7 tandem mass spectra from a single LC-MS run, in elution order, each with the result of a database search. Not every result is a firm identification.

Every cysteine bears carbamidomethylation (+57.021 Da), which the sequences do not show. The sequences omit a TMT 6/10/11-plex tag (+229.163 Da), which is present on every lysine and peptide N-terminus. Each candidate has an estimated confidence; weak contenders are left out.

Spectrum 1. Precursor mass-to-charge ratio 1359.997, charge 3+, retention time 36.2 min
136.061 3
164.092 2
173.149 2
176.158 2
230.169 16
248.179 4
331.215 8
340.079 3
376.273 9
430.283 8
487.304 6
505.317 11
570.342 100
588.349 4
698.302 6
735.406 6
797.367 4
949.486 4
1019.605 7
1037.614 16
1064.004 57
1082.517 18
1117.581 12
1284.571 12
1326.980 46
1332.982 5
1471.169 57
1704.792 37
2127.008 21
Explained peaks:
570.342,b4-H3PO4
1064.004,y15++
2127.008,y15
1082.517,y7
1037.614,b9-H3PO4
230.169,intact tag
1284.571,y9
1117.581,b9-H2O
505.317,y2
376.273,y1
430.283,b2
331.215,b1
487.304,b3
735.406,y4
949.486,b7
Matches:
1. TVGT(ph)PIASVPGSTNTGTVPGSEKDSDSMETEEK as its M+2 isotope (fairly high, 85%)
Modified residues: phosphorylation on T4
Molecular formula: C159[13C]12H283N39[15N]3O67PS
Matched intensity: 62%
From protein: 26S proteasome non-ATPase regulatory subunit 1 (PSMD1, Q99460)

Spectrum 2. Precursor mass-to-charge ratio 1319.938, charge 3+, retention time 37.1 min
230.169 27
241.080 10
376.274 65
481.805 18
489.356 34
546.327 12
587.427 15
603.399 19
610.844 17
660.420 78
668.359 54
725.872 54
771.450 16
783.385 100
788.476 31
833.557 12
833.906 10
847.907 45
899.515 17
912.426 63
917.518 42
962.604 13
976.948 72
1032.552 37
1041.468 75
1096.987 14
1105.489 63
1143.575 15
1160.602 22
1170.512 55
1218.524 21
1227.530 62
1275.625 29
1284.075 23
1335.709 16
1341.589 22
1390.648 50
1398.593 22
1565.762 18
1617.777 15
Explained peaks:
783.385,b9++
660.420,y4
1041.468,b13++
976.948,b12++
376.274,y1
912.426,b11++
1227.530,b16++
1170.512,b15++
725.872,b8++
668.359,b7++
1390.648,y10
847.907,b10++
917.518,y6
1032.552,y7
489.356,y2
788.476,y5
1275.625,y9
230.169,intact tag
1284.075,b17++
1341.589,b18++
1160.602,y8
1218.524,b16-H2O++
603.399,y3
1565.762,b9
481.805,b4++
899.515,y6-H2O
610.844,b6++
771.450,y5-NH3
1335.709,b7
587.427,b1
1143.575,y8-NH3
1617.777,y12
1096.987,b14-H2O++
962.604,b4
833.557,b3
546.327,b5++
Matches:
1. KFVEEEDDDEEEEEENLDDQDEQGNLK as its M+1 isotope (high, 99%)
Modified residues: only the fixed ones
Molecular formula: C156[13C]12H257N36[15N]3O70
Matched intensity: 92%
From protein: Transcription elongation factor SPT6 (SUPT6H, Q7KZ85)

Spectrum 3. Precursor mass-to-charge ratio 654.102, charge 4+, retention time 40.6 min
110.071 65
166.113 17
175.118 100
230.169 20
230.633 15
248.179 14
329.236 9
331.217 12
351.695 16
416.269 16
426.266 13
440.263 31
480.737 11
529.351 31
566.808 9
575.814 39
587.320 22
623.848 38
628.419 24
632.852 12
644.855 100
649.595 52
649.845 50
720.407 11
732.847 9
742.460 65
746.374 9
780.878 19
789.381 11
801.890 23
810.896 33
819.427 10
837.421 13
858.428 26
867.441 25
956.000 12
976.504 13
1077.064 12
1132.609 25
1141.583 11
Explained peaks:
175.118,y1
110.071,imm H
742.460,b5
649.595,prec-NH3++++
649.845,prec-NH3++++ M+1
810.896,y12++
529.351,b3
440.263,b6++
858.428,y13-H2O++
867.441,y13++
628.419,b4
801.890,y12-H2O++
230.169,intact tag
166.113,y2++
351.695,y5++
416.269,b2
230.633,y3++
331.217,y2
956.000,b14++
1077.064,b16++
1141.583,b17++
480.737,y7++
746.374,y11++
329.236,b1
Matches:
1. VSIVNHLEFLRDEELEERR as its M+1 isotope (high, 99%)
Modified residues: only the fixed ones
Molecular formula: C111[13C]4H187N32[15N]O36
Matched intensity: 66%
From protein: E3 ubiquitin-protein ligase HUWE1 (HUWE1, Q7Z6Z7)

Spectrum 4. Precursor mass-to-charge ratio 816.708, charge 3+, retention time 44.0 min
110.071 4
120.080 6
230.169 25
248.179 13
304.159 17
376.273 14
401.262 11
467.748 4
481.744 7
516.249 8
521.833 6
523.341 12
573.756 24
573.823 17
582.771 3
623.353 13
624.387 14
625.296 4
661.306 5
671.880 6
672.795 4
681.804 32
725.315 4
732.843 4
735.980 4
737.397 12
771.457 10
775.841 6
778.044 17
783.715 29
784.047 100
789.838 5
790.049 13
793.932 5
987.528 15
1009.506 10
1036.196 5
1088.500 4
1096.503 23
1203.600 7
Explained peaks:
784.047,prec-H3PO4+++ M+1
681.804,b11-H3PO4++
783.715,prec-H3PO4+++
230.169,intact tag
987.528,y6
624.387,y3
376.273,y1
523.341,y2
771.457,y4
481.744,b7++
1203.600,y8
120.080,imm F
789.838,b13-H3PO4++
725.315,b12-H3PO4++
Matches:
1. GGREGFES(ph)DTDSEFTFK as its M+1 isotope (fairly high, 90%)
2. GGREGFESDT(ph)DSEFTFK as its M+1 isotope (very low, 5%)
These differ only in where the modification sits.
Modified residues: phosphorylation on S8
Molecular formula: C98[13C]8H158N23[15N]2O39P
Matched intensity: 54%
From protein: LIM domain only protein 7 (LMO7, Q8WWI1)

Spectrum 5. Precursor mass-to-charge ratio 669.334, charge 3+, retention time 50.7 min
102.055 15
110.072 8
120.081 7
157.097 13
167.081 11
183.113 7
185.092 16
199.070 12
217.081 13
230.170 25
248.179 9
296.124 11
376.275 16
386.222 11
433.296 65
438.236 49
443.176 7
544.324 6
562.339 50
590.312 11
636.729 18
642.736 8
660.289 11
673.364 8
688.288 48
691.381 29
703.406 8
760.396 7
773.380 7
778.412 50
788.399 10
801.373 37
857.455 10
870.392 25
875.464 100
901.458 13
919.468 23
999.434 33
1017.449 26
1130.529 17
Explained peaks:
875.464,y6
433.296,y2
778.412,y5
562.339,y3
438.236,y6++
688.288,b4
801.373,b5
999.434,b7-H2O
691.381,y4
1017.449,b7
230.170,intact tag
870.392,b6-H2O
919.468,b7-H3PO4
1130.529,b8
376.275,y1
185.092,internal-PS
102.055,imm E
157.097,internal-PS-CO
217.081,internal-SE
199.070,internal-SE-H2O
590.312,b4-H3PO4
386.222,b2-H3PO4
167.081,internal-PS-H2O
660.289,a4
857.455,y6-H2O
673.364,y4-H2O
120.081,imm F
773.380,a5
760.396,y5-H2O
443.176,internal-PSEE
544.324,y3-H2O
Matches:
1. SS(ph)GFISELPSEEGK as its M+1 isotope (low, 60%)
2. S(ph)SGFISELPSEEGK as its M+1 isotope (very low, 35%)
These differ only in where the modification sits.
From protein: F-actin-uncapping protein LRRC16A (CARMIL1, Q5VZK9)

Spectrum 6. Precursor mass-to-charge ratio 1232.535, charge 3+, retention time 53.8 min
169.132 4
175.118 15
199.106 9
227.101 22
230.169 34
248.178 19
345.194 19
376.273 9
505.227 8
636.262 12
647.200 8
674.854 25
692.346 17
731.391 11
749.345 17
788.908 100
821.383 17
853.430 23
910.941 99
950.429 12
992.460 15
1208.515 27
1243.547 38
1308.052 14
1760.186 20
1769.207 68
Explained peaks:
788.908,b10++
910.941,b12++
1243.547,b17++
230.169,intact tag
1208.515,y9
674.854,b8++
853.430,b11++
345.194,b1
821.383,y6
692.346,y5
749.345,b4
175.118,y1
636.262,b3
950.429,y7
731.391,b9++
505.227,b2
Matches:
1. DCMLANGKLDEDYEEEDEEEESLMWR as its M+2 isotope (high, 99%)
Modified residues: only the fixed ones
Molecular formula: C149[13C]8H239N35[15N]2O59S3
Matched intensity: 72%
From protein: Endoribonuclease Dicer (DICER1, Q9UPY3)

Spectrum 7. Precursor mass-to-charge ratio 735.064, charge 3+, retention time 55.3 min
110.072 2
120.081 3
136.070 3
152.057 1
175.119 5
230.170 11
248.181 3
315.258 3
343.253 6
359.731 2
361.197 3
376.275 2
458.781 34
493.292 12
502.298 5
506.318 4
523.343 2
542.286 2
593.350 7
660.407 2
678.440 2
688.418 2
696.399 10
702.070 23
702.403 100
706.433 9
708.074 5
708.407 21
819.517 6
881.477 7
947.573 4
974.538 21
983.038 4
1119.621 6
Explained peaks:
702.403,prec-H3PO4+++ M+1
458.781,y5++
702.070,prec-H3PO4+++
493.292,y6-H3PO4++
230.170,intact tag
706.433,b4
881.477,y13-H3PO4++
593.350,b3
1119.621,b8
819.517,b5
343.253,b1
175.119,y1
947.573,b6
506.318,b2
361.197,y2
315.258,a1
542.286,y6++
688.418,b4-H2O
359.731,y3++
678.440,a4
Matches:
1. LYSILQGDS(ph)PTKWR as its M+1 isotope (medium, 80%)
2. LYSILQGDSPT(ph)KWR as its M+1 isotope (very low, 15%)
These differ only in where the modification sits.
From protein: U2 snRNP-associated SURP motif-containing protein (U2SURP, O15042)

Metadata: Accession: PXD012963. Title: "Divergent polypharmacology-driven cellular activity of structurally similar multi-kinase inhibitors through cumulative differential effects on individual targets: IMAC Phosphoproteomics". Species sampled: Homo sapiens. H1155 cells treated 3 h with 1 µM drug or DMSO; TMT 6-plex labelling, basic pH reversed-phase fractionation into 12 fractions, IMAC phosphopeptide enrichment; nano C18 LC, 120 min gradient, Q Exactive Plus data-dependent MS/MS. Sample details: strain: NCI-H1155; material: cells; health: lung cancer cell line; dose: 1 µM; time: 3 h; extract: IMAC phosphopeptide enrichment; tmt channels: DMSO vehicle, foretinib, cabozantinib (duplicates each). Protein digestion was performed with trypsin.